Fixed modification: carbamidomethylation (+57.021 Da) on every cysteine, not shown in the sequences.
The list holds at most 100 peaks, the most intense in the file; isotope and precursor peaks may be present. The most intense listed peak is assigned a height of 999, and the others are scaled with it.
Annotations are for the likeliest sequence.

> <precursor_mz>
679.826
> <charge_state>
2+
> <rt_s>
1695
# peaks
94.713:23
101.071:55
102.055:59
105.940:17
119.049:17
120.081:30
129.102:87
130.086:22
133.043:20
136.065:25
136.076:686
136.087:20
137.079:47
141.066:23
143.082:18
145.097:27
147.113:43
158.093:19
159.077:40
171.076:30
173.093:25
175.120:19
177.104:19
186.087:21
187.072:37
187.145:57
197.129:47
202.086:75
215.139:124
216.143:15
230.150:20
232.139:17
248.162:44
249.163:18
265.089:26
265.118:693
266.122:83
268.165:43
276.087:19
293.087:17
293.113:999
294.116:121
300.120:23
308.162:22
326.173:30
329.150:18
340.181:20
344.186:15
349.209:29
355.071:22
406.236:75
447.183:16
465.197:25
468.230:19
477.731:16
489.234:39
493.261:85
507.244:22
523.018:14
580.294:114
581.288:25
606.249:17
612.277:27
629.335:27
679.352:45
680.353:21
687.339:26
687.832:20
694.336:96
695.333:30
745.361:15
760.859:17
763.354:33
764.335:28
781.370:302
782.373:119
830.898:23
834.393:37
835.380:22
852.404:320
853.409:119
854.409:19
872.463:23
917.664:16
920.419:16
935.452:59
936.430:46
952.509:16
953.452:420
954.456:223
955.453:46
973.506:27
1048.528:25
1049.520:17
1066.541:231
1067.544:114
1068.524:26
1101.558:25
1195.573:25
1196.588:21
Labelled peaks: 147.11 -> y1+ | 248.16 -> y2+ | 349.21 -> y3+ | 493.26 -> y5+ | 580.29 -> y6+ | 694.34 -> y7+ | 781.37 -> y8+ | 852.40 -> y9+ | 953.45 -> y10+ | 1066.54 -> y11+ | 1195.57 -> y12+ | 293.11 -> b2+ | 507.24 -> b4+ | 129.10 -> y1-H2O+ | 130.09 -> y1-NH3+ | 230.15 -> y2-H2O+ | 763.35 -> y8-H2O+ | 764.34 -> y8-NH3+ | 834.39 -> y9-H2O+ | 835.38 -> y9-NH3+ | 935.45 -> y10-H2O+ | 936.43 -> y10-NH3+ | 468.23 -> y10-H2O++ | 1048.53 -> y11-H2O+ | 489.23 -> b4-H2O+ | 265.12 -> a2+ | 141.07 -> int AS-H2O | 145.10 -> int TA-CO | 159.08 -> int AS | 173.09 -> int TA | 187.15 -> int IT-CO | 197.13 -> int IT-H2O | 215.14 -> int IT | 102.06 -> imm E | 136.08 -> imm Y | 137.08 -> imm Y isotope | 216.14 -> int IT isotope | 249.16 -> y2+ isotope | 266.12 -> a2+ isotope | 294.12 -> b2+ isotope | 782.37 -> y8+ isotope | 853.41 -> y9+ isotope | 854.41 -> y9+ 2nd isotope | 954.46 -> y10+ isotope | 955.45 -> y10+ 2nd isotope | 1067.54 -> y11+ isotope
Best hit: YEITASNSSGTTK
Certainty: 0.99
Modified residues: none; Cleavages seen: 11 of 12; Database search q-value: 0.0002; Observed mass: 1357.637 Da
Looks chimeric with: GEQGFM(+15.99)GNTGATGSVGDRGPK [z=3] - 187.07 -> b2+ | 629.34 -> y6+ | 872.46 -> y9+ | 973.51 -> y10+ | 1101.56 -> y12+

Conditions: The sample is from Sus scrofa domesticus. Sample conditions: material: decellularized heart extracellular matrix hydrogel. Digestion of the proteins employed trypsin. For these measurements the instrument was Q Exactive HF and fragmentation was done by HCD.